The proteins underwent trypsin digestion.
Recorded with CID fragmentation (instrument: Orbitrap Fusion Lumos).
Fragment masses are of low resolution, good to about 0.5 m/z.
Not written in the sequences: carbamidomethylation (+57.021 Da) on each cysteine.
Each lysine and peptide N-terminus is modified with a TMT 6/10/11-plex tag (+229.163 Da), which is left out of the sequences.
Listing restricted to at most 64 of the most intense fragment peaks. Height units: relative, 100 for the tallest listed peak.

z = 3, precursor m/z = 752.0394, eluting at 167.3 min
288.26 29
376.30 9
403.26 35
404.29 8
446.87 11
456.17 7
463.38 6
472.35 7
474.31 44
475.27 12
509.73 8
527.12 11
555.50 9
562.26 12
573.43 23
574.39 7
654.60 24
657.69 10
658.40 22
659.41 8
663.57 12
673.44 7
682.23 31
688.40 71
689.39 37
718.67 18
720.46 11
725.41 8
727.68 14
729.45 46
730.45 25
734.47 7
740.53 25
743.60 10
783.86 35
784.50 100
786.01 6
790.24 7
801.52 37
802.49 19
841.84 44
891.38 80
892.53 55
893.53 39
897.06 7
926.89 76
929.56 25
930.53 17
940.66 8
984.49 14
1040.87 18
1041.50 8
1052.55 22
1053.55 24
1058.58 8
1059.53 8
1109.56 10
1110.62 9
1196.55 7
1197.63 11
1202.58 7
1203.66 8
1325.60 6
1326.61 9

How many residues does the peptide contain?
Residue count: 17.

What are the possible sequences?
1. ELWAYCGSEQLDVADLR (secure, 99%)

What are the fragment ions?
- 288.26: y2
- 403.26: y3
- 474.31: y4
- 688.40: y6
- 801.52: y7
- 929.56: y8
- 1058.58: y9
- 1202.58: y11
- 682.23: y12²⁺
- 472.35: b2
- 658.40: b3
- 729.45: b4
- 446.87: b5²⁺
- 1052.55: b6
- 1109.56: b7
- 1196.55: b8
- 1325.60: b9
- 663.57: b9²⁺
- 727.68: b10²⁺
- 783.86: b11²⁺
- 841.84: b12²⁺
- 891.38: b13²⁺
- 926.89: b14²⁺
- 1040.87: b16²⁺
- 1041.50: y9-NH3
- 654.60: b9-H2O²⁺
- 555.50: b7²⁺ or y5-H2O
- 573.43: y5 or y10²⁺
- 404.29: y3 13C
- 475.27: y4 13C
- 659.41: b3 13C
- 689.39: y6 13C
- 730.45: b4 13C
- 802.49: y7 13C
- 930.53: y8 13C

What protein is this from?
Methionine synthase (MTR, Q99707), residues 1148 to 1164.

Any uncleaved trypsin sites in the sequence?
The peptide contains none.

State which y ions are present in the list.
y2, y3, y4, y6, y7, y8, y9, y11 and y12.

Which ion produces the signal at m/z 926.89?
m/z 926.89: b14²⁺, the first 14 residues (ELWAYCGSEQLDVA), charge 2+.